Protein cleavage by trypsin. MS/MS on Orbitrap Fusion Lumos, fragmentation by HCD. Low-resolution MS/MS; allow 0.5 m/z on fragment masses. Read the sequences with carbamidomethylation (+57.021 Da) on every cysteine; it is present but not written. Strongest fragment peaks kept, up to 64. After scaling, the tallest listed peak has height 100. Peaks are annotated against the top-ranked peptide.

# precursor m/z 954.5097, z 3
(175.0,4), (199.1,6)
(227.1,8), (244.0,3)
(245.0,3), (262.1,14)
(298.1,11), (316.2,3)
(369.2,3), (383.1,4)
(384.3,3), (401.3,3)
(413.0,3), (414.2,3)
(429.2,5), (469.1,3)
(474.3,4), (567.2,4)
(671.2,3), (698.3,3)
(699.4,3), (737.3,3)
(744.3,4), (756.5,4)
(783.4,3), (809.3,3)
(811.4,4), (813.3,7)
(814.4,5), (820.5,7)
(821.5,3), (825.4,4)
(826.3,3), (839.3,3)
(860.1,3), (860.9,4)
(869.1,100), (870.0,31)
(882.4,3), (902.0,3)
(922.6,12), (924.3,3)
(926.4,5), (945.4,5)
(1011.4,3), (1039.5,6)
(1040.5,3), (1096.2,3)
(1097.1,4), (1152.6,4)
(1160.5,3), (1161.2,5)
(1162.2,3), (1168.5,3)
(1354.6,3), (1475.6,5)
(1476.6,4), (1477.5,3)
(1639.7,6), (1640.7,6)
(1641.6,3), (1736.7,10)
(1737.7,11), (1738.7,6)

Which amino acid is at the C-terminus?
Arginine (R)

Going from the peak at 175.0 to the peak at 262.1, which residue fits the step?
The observed gap, 87.1, agrees with the residue mass of serine (S), 87.0.

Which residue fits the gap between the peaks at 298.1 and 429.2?
Spacing 131.1 -> methionine (M), residue mass 131.0.

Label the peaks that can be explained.
y1	175.0
a2	199.1
b2	227.1
y2-H2O	244.0
y2	262.1
b3	298.1
b4	429.2
y4	474.3
b6	671.2
y7	756.5
y8	813.3
y15++	820.5
b8-NH3	825.4
y16++	869.1
y9	926.4
y10	1039.5
y10 iso1	1040.5
y21++	1096.2
y22++	1160.5
y11	1168.5
y12	1354.6
y15	1639.7
y15 iso1	1640.7
y16	1736.7
y16 iso1	1737.7

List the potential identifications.
LIAMLENGLGLPPGMWELLGGPKPDSR (0.99)

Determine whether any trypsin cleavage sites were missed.
No missed sites.

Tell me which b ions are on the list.
b2, b3, b4 and b6.

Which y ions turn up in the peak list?
y1, y2, y4, y7, y8, y9, y10, y11, y12, y15, y16, y21 and y22.